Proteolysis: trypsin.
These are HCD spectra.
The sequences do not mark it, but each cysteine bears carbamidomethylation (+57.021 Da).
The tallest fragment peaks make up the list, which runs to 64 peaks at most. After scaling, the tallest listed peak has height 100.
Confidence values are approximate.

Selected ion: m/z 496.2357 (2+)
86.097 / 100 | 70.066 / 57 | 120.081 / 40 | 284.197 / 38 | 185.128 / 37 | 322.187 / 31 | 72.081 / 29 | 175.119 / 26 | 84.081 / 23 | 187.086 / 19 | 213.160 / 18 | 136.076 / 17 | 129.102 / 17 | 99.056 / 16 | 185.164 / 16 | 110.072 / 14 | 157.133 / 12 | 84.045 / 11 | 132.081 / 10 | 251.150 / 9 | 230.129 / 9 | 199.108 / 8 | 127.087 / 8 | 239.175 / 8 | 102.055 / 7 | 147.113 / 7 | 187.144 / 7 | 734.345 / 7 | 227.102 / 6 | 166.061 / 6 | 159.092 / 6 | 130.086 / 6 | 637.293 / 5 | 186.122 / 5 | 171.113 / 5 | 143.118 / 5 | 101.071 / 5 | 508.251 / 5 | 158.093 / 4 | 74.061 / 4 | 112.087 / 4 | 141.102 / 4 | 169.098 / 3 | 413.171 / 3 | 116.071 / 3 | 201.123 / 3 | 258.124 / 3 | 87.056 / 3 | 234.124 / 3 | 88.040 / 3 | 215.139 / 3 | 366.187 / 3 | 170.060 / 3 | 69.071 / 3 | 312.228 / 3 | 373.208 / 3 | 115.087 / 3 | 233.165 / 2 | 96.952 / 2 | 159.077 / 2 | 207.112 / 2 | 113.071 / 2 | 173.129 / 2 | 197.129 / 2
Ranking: {"AWPEADFR": "70%", "other": "30%"}
Peak annotations:
86.097 / 100 ? | 70.066 / 57 P immonium | 120.081 / 40 F immonium | 284.197 / 38 ? | 185.128 / 37 ? | 322.187 / 31 y2 | 72.081 / 29 ? | 175.119 / 26 y1 | 84.081 / 23 ? | 187.086 / 19 ? | 213.160 / 18 ? | 136.076 / 17 ? | 129.102 / 17 ? | 99.056 / 16 ? | 185.164 / 16 ? | 110.072 / 14 ? | 157.133 / 12 ? | 84.045 / 11 E-H2O immonium | 132.081 / 10 ? | 251.150 / 9 ? | 230.129 / 9 a2 | 199.108 / 8 ? | 127.087 / 8 ? | 239.175 / 8 ? | 102.055 / 7 E immonium | 147.113 / 7 ? | 187.144 / 7 ? | 734.345 / 7 y6 | 227.102 / 6 ? | 166.061 / 6 ? | 159.092 / 6 W immonium | 130.086 / 6 ? | 637.293 / 5 y5 | 186.122 / 5 ? | 171.113 / 5 ? | 143.118 / 5 ? | 101.071 / 5 ? | 508.251 / 5 y4 | 158.093 / 4 y1-NH3 | 74.061 / 4 ? | 112.087 / 4 R-NH3 immonium | 141.102 / 4 ? | 169.098 / 3 ? | 413.171 / 3 ? | 116.071 / 3 ? | 201.123 / 3 ? | 258.124 / 3 b2 | 87.056 / 3 ? | 234.124 / 3 ? | 88.040 / 3 D immonium | 215.139 / 3 ? | 366.187 / 3 ? | 170.060 / 3 ? | 69.071 / 3 ? | 312.228 / 3 ? | 373.208 / 3 ? | 115.087 / 3 ? | 233.165 / 2 ? | 96.952 / 2 ? | 159.077 / 2 ? | 207.112 / 2 ? | 113.071 / 2 ? | 173.129 / 2 ? | 197.129 / 2 ?